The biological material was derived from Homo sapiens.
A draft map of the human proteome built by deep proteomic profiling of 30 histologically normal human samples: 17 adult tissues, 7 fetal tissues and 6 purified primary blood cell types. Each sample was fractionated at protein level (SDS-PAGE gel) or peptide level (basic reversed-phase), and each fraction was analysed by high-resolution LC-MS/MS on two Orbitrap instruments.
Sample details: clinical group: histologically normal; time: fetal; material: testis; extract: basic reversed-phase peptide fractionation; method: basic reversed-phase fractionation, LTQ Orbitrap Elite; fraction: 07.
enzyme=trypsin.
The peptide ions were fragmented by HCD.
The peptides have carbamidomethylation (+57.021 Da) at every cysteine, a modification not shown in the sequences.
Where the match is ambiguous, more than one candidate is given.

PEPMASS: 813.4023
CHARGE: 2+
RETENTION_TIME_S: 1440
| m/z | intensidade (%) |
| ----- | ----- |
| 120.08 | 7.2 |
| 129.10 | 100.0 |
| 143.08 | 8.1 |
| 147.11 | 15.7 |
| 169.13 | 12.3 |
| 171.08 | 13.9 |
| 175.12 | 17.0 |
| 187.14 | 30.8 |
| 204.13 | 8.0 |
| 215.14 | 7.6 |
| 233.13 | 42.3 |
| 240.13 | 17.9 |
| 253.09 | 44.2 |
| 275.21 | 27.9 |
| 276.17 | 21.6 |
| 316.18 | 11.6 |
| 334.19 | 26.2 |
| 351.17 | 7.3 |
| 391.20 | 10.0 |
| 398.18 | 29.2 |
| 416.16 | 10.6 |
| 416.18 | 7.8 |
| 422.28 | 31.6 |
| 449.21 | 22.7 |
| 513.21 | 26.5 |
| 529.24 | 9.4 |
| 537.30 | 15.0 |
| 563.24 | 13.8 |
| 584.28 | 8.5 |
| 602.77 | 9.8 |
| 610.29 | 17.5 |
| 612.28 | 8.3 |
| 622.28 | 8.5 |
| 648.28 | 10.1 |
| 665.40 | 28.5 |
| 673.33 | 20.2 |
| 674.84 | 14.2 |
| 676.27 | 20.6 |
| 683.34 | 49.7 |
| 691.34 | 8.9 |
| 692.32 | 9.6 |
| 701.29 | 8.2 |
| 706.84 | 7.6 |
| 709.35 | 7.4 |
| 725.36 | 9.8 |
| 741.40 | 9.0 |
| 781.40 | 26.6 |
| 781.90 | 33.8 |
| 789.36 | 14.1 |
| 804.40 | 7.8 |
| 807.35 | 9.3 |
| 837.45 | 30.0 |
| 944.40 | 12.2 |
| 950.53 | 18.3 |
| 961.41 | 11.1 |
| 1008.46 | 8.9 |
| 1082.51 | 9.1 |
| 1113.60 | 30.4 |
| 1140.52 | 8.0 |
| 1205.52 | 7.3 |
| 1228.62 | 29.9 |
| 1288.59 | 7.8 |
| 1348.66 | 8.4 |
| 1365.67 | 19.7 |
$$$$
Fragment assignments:
147.11,y1 +K
275.21,y2 +K
422.28,y3 +F
537.30,y4 +D
665.40,y5 +K
837.45,y7 +GD
950.53,y8 +I
1113.60,y9 +Y
1228.62,y10 +D
1365.67,y11 +H
683.34,y11(2+)
398.18,b3 +M[Oxidation]LH
513.21,b4 +D
676.27,b5 +Y
789.36,b6 +I
961.41,b8 +GD
602.77,b10(2+) +KD
129.10,y1-H2O
1348.66,y11-NH3
334.19,b3-CH4SO
449.21,b4-CH4SO
612.28,b5-CH4SO
725.36,b6-CH4SO
233.13,a2
648.28,a5
781.40,p-CH4SO(2+)
804.40,p-H2O(2+)
253.09,HD internal
276.17,FK internal
391.20,KDF internal
416.16,HDY internal
416.18,GDKD internal
529.24,LHDY internal
120.08,imm(F)
781.90,p-CH4SO(2+) M+1
Likeliest peptide: M[Oxidation]LHDYIGDKDFKK
Confidence: firm
Competing matches: none
Mods: oxidation on M1 | Formula: C73H112N18O22S | Monoisotopic mass: 1624.7919 Da | Intensity explained: 71% | Residues whose order the peaks leave open: M1-L2, G7-D8